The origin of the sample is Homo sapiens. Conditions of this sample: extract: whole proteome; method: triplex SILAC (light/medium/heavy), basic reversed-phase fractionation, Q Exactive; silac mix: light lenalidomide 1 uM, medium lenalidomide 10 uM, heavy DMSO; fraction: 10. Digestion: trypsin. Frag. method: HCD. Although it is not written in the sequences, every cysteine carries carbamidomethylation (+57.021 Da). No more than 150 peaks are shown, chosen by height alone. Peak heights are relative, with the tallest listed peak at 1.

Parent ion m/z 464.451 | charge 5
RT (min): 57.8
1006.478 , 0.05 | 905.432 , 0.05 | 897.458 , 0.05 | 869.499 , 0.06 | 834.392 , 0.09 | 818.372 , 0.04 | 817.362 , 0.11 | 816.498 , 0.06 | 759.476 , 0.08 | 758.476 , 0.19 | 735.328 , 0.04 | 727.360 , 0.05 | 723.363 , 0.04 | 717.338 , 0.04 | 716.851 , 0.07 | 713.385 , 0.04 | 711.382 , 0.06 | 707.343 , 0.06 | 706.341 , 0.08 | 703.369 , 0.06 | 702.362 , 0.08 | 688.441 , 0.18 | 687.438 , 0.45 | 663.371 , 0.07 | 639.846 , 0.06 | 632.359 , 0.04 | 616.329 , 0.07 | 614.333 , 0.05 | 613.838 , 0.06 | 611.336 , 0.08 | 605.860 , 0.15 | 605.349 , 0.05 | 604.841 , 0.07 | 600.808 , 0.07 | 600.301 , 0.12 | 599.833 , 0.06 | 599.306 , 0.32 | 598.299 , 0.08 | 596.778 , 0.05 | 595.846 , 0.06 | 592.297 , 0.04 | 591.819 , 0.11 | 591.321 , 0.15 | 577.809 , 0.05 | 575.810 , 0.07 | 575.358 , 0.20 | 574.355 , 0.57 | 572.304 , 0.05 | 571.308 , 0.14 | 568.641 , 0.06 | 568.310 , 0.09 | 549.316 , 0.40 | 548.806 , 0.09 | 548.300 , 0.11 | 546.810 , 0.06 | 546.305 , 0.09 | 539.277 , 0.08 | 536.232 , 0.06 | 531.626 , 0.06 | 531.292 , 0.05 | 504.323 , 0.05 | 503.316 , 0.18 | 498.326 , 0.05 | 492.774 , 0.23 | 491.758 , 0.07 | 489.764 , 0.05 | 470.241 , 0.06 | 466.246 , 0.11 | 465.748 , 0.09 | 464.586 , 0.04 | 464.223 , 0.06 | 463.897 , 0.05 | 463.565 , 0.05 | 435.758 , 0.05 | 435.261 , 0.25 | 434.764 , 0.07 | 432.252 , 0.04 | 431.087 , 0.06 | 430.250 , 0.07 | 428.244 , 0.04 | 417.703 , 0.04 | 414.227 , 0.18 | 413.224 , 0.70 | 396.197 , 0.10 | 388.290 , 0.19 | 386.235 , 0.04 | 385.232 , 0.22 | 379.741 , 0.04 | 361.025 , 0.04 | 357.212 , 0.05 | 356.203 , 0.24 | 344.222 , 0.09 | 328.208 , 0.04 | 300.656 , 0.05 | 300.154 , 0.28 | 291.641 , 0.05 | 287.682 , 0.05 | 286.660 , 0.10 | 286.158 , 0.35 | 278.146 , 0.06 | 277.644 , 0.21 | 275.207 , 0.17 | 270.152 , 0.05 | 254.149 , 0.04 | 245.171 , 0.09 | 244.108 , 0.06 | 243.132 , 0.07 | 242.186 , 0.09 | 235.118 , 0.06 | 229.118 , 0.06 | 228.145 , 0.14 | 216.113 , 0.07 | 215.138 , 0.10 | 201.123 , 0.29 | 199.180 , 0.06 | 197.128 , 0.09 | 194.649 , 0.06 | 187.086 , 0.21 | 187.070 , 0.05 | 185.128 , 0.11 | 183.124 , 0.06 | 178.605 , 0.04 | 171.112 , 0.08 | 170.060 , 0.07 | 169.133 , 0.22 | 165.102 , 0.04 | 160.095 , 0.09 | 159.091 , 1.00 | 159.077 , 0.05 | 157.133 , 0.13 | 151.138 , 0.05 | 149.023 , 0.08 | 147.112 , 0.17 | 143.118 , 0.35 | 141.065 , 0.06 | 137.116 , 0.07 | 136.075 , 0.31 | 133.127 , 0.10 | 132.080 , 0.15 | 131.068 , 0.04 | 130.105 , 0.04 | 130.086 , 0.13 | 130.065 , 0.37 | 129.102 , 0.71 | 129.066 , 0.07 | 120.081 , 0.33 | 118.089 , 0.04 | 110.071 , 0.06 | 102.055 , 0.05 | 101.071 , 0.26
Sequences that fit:
- RAQGWQGLKEYDQALADLKK (99%)
Modified residues: none | Calculated mass: 2317.2179 Da | Intensity explained: 57% | Bonds covered: 15 of 19 | Protein match: Peptidyl-prolyl cis-trans isomerase D (PPID, Q08752) | Protein positions: 313-332 | Organism: Homo sapiens | Observed mass: 2317.219 Da
Explained peaks: 147.112 [y1 +K]; 275.207 [y2 +K]; 388.290 [y3 +L]; 194.649 [y3++]; 503.316 [y4 +D]; 574.355 [y5 +A]; 287.682 [y5++]; 687.438 [y6 +L]; 344.222 [y6++]; 758.476 [y7 +A]; 379.741 [y7++]; 711.382 [y12++]; 531.292 [y14+++ +GL]; 228.145 [b2 +RA]; 356.203 [b3 +Q]; 178.605 [b3++]; 413.224 [b4 +G]; 599.306 [b5 +W]; 300.154 [b5++]; 727.360 [b6 +Q]; 897.458 [b8 +GL]; 577.809 [b10++ +KE]; 716.851 [b12++ +YD]; 129.102 [y1-H2O]; 130.086 [y1-NH3]; 869.499 [y8-NH3]; 434.764 [y8-H2O++]; 435.261 [y8-NH3++]; 492.774 [y9-NH3++]; 396.197 [b4-NH3]; 291.641 [b5-NH3++]; 328.208 [a3]; 385.232 [a4]; 571.308 [a5]; 143.118 [int. GL-CO]; 157.133 [int. AL-CO]; 159.077 [int. AD-CO]; 171.112 [int. GL]; 185.128 [int. AL]; 187.070 [int. AD]; 201.123 [int. DL-CO]; 216.113 [int. GW-CO]; 229.118 [int. DL]; 242.186 [int. LK]; 244.108 [int. GW]; 357.212 [int. DLK]; 536.232 [int. KEYD]; 101.071 [Q immonium]; 102.055 [E immonium]; 136.075 [Y immonium]; 159.091 [W immonium]; 130.105 [y1-H2O iso1]; 160.095 [W immonium iso1]; 300.656 [b5++ iso1]; 386.235 [a4 iso1]; 414.227 [b4 iso1]; 504.323 [y4 iso1]; 531.626 [y14+++ iso1]; 575.358 [y5 iso1]; 688.441 [y6 iso1]; 759.476 [y7 iso1]